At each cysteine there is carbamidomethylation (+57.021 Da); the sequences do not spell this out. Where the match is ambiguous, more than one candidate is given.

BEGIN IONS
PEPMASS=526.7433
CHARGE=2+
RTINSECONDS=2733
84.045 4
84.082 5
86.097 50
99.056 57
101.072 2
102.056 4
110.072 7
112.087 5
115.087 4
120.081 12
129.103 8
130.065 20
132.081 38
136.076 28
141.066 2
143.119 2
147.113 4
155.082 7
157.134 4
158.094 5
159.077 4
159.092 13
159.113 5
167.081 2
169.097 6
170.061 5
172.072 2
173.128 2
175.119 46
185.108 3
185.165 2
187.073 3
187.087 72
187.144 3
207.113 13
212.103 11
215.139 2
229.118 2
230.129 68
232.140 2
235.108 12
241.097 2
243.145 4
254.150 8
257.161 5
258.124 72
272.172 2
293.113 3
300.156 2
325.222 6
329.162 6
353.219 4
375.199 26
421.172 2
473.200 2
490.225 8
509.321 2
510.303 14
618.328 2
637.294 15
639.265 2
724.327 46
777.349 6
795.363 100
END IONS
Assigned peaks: 84.045 -> immonium E-H2O, 102.056 -> immonium E, 112.087 -> immonium R-NH3, 120.081 -> immonium F, 141.066 -> AS-H2O internal, 158.094 -> y1-NH3, 159.077 -> AS internal, 159.092 -> immonium W, 175.119 -> y1, 187.073 -> DA internal, 207.113 -> SF-CO internal, 230.129 -> a2, 235.108 -> SF internal, 258.124 -> b2, 329.162 -> b3, 375.199 -> y3, 421.172 -> ASFD internal, 473.200 -> y4-NH3, 490.225 -> y4, 637.294 -> y5, 724.327 -> y6, 777.349 -> y7-H2O, 795.363 -> y7
Ranking:
1) AWASFDAER 99%
Formula: C47H65N13O15 | Theoretical neutral mass: 1051.4723 Da | Mass error: -0.2 ppm | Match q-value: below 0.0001 | Protein's organism: Paracoccus denitrificans | Measured neutral mass: 1051.472 Da

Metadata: The biological material was derived from Paracoccus denitrificans PD1222. Experimental condition: strain: PD1222; material: cells; time: mid-exponential phase; extract: SDS lysate, tryptic peptides (SP3). The digestion used trypsin. Note that the instrument was Q Exactive.